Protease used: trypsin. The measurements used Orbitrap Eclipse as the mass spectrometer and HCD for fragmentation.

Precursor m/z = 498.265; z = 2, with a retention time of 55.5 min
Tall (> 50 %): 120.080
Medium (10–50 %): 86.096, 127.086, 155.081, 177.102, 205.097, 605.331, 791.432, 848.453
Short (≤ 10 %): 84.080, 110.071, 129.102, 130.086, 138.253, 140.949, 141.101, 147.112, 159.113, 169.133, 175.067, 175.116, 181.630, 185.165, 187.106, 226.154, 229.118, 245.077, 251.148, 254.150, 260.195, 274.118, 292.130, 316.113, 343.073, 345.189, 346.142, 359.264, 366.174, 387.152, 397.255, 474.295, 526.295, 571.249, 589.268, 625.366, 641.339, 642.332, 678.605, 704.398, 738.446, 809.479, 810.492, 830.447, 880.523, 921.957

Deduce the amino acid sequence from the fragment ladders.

Since the precursor at m/z 498.265 has charge 2+, its neutral mass is 994.515 Da.

The y ladder begins at 19.018 (water plus a proton) and is read from the C-terminus:
y1 147.112: +128.094 = K
y2 260.195: +113.083 = L/I
y3 359.264: +99.069 = V
y4 474.295: +115.031 = D
y5 605.331: +131.036 = M
y6 704.398: +99.067 = V
y7 791.432: +87.034 = S
y8 848.453: +57.021 = G
From the last y ion to the intact peptide (MH+): 147.07 = F

b ions: N-terminus first, starting mass one proton (1.007):
b2 205.097: +204.090 = a gap consistent with F + G
b3 292.130: +87.033 = S

The peptide assignment is FGSVMDVLK, for which the calculated mass is 994.516 Da. Note that the steps do not separate L from I.

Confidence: 0.99
Ion assignments:
  120.080 F immonium
  848.453 y8
  86.096 L/I immonium
  205.097 b2
  791.432 y7
  605.331 y5
  177.102 a2
  260.195 y2
  147.112 y1
  704.398 y6
  346.142 internal-VMD
  359.264 y3
  129.102 y1-H2O
  159.113 internal-SV-CO
  274.118 b3-H2O
  130.086 y1-NH3
  292.130 b3
  187.106 internal-SV
  830.447 y8-H2O
  474.295 y4
  84.080 K-NH3 immonium
Likely co-fragmented peptide: GPVIDEAALVEHLK, 3+, precursor 497.61. Ions: b2 155.081, b3 254.150, y3 397.255, y4 526.295, y5 625.366, y6 738.446, y8 880.523